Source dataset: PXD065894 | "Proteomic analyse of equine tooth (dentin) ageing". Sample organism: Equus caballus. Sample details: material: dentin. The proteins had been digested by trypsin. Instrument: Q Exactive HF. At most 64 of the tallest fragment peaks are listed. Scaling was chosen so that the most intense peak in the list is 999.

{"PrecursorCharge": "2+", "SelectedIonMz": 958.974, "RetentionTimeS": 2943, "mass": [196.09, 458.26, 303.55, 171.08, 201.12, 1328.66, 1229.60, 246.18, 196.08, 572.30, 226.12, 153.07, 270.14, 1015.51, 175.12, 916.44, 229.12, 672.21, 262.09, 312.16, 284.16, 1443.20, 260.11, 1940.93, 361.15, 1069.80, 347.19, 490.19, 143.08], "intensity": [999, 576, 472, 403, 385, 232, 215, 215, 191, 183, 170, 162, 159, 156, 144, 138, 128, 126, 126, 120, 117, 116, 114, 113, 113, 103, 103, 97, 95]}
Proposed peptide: EVTC[Carbamidomethyl]VVVDVSQENPDVK, probability 99%
Share of listed intensity explained: 41% | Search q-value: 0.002 | Neutral mass: 1915.933 Da | Termini: one end was not made by the enzyme | Order not fixed by the main ion series: E1-V2, T3-C4, V7-D8, S10-E12, P14-D15, V16-K17
Interpreted peaks: 458.26 -> y4, 201.12 -> a2, 1328.66 -> y12, 1229.60 -> y11, 246.18 -> y2, 572.30 -> y5, 1015.51 -> y9, 916.44 -> y8, 229.12 -> b2, 312.16 -> b3-H2O, 361.15 -> VTC[Carbamidomethyl] internal, 490.19 -> b4